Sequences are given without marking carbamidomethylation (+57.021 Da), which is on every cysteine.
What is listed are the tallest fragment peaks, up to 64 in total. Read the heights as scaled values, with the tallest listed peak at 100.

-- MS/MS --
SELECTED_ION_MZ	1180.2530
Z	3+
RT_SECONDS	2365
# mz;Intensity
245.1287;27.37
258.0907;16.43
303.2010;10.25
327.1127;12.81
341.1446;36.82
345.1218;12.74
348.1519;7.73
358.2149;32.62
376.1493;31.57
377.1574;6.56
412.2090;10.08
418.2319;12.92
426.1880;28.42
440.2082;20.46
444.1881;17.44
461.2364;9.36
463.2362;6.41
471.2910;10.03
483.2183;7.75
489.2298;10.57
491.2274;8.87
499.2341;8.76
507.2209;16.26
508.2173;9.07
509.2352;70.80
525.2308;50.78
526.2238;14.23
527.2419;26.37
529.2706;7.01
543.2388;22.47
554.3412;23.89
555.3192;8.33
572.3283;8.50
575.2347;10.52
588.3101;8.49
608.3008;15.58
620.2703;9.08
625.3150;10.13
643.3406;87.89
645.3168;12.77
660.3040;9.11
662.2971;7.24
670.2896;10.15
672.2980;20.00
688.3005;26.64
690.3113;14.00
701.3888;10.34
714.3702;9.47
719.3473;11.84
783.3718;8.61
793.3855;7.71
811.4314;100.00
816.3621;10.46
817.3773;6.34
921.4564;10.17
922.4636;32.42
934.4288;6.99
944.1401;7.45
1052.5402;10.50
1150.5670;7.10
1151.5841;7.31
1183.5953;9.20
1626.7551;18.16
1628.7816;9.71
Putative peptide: [+26.0157]-LGDNTYPFLLTFPDYLPCSVM[+15.9949]LQPAPQDVGK (prob. 35%); or anything else (prob. 65%)
Annotation: y3 at 303.2010, int. PCS-H2O at 327.1127, int. PQD at 341.1446, int. PCS at 345.1218, int. PFL at 358.2149, int. PDY at 376.1493, y4 at 418.2319, int. PCSV at 444.1881, y9-H2O++ at 461.2364, b5-H2O at 509.2352, b5 at 527.2419, y5-NH3 at 529.2706, int. PAPQDV at 608.3008, y6 at 643.3406, b6-H2O at 672.2980, b6 at 690.3113, y7 at 714.3702, y8 at 811.4314, y9-NH3 at 922.4636, b8 at 934.4288

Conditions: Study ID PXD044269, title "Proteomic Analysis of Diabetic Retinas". This sample is of Mus musculus origin. Enzyme: trypsin. Acquired on LTQ Orbitrap Velos with HCD.